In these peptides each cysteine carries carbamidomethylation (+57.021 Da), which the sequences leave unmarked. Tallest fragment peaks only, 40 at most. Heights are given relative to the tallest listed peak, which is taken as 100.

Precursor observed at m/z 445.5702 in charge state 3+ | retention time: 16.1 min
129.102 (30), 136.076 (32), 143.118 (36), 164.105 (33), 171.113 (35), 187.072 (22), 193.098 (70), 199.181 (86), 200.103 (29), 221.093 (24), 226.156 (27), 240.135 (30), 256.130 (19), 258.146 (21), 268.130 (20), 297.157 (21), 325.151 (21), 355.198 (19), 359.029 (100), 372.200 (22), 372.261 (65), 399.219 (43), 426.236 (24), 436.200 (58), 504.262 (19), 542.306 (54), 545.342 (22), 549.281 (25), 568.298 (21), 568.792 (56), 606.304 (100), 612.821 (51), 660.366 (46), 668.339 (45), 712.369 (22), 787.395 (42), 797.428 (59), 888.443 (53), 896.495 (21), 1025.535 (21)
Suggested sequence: LIGYTGNEDPKK [0.90]
Modified residues: none
Elemental formula: C59H95N15O20
Calculated monoisotopic mass: 1333.6878 Da
Mass error: +0.7 ppm
Cleavages seen: 3 of 11
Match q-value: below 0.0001
What each peak is:
mz,ion
129.102,y1-18
136.076,Y immonium
199.181,a2
372.261,y3
712.369,y6-18
787.395,y7
888.443,y8
Likely co-fragmented peptide: VASPAQAQEVHDELRK (4+), giving b2 171.113, b3 258.146, b4 355.198, b5 426.236, y4 545.342, y5 660.366, y6 797.428, y7 896.495, y8 1025.535

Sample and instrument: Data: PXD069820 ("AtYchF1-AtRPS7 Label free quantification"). Species of origin: Arabidopsis thaliana. Sample details: material: whole seedlings; time: 11 days old. The digesting enzyme was trypsin. Measured on Orbitrap Fusion Lumos (HCD).